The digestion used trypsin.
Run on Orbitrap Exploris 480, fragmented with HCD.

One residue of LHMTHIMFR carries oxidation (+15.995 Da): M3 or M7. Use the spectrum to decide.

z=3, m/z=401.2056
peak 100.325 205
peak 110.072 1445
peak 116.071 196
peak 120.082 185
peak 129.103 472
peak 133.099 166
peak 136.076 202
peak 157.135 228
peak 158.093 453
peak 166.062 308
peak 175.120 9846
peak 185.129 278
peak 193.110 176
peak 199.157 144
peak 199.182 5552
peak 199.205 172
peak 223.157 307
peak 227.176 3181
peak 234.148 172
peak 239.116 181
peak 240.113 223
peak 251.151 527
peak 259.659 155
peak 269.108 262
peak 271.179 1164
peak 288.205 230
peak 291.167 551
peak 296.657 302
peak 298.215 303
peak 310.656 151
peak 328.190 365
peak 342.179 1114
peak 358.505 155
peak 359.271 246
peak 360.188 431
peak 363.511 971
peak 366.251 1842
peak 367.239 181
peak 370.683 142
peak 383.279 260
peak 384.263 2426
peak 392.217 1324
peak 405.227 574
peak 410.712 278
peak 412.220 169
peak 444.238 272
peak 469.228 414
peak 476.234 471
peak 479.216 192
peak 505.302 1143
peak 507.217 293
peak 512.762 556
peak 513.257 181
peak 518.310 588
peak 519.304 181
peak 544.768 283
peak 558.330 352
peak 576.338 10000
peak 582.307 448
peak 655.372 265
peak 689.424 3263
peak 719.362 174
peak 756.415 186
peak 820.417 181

Evidence: y5++ at 360.188, y3+ at 469.228 and y4+ at 582.307. Fits M7. Does not fit M3. M7 is the modified position, so the peptide reads LHMTHIM(+15.99)FR.

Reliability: secure, 99%
Marked peaks: 175.120 (y1+); 110.072 (Imm-H); 363.511 (y8+++); 518.310 (y4-CH4SO+); 405.227 (y3-CH4SO+); 512.762 (y8-CH4SO++); 251.151 (b2+); 476.234 (y7++); 158.093 (y1-NH3+); 582.307 (y4+); 360.188 (y5++); 469.228 (y3+); 328.190 (y5-CH4SO++); 223.157 (a2+); 507.217 (int(HMTH)); 544.768 (y8++); 410.712 (y6++); 655.372 (y5-CH4SO+); 756.415 (y6-CH4SO+); 120.082 (Imm-F); 820.417 (y6+); 719.362 (y5+); 310.656 (b5++)
Likely also present: LLALTGSK (2+, m/z 401.76): 227.176 (b2+); 234.148 (y2+); 291.167 (y3+); 298.215 (b3+); 392.217 (y4+); 505.302 (y5+); 576.338 (y6+); 689.424 (y7+)